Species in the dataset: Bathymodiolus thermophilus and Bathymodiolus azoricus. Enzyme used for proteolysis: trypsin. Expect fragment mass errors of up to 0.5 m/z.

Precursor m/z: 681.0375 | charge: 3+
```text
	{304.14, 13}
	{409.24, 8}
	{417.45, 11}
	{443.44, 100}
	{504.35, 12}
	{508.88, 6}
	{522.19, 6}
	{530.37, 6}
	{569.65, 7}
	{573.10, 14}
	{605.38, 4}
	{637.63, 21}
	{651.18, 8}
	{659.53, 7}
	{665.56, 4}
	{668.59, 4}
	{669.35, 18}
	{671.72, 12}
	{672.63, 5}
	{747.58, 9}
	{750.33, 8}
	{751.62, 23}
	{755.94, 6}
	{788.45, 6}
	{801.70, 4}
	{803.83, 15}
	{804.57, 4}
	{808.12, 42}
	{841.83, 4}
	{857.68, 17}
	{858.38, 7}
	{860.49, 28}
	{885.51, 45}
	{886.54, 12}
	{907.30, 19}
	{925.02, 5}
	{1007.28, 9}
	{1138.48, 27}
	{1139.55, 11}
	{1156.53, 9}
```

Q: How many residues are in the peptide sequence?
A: Its length is 17 residues.

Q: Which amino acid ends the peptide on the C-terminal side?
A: R = arginine.

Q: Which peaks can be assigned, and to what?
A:
- y2+ +ER, 304.14
- y3+ +L, 417.45
- y4+ +I, 530.37
- y5+ +E, 659.53
- y6+ +E, 788.45
- y7+ +P, 885.51
- y7++, 443.44
- y8++ +M, 508.88
- y9++ +K, 573.10
- y10++ +E, 637.63
- y12++ +EV, 751.62
- y13++ +L, 808.12
- y14++ +V, 857.68
- y15++ +V, 907.30
- b6+, 669.35
- b10+, 1156.53
- b4-H2O+, 409.24
- b7-H2O+, 750.33
- b9-H2O++, 504.35
- b13-H2O++, 747.58
- b15-H2O++, 860.49
- b16-H2O++, 925.02
- y7+ isotope, 886.54

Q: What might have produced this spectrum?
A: EVVVLEVEKMPEEILER
Certainty: 99%

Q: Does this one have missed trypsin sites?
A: 1 left uncut: after K9.

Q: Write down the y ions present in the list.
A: y2, y3, y4, y5, y6, y7, y8, y9, y10, y12, y13, y14 and y15.

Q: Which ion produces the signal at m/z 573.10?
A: The identity of the m/z 573.10 peak is y9++: the last 9 residues (KMPEEILER), charge 2+.

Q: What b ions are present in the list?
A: b6 and b10.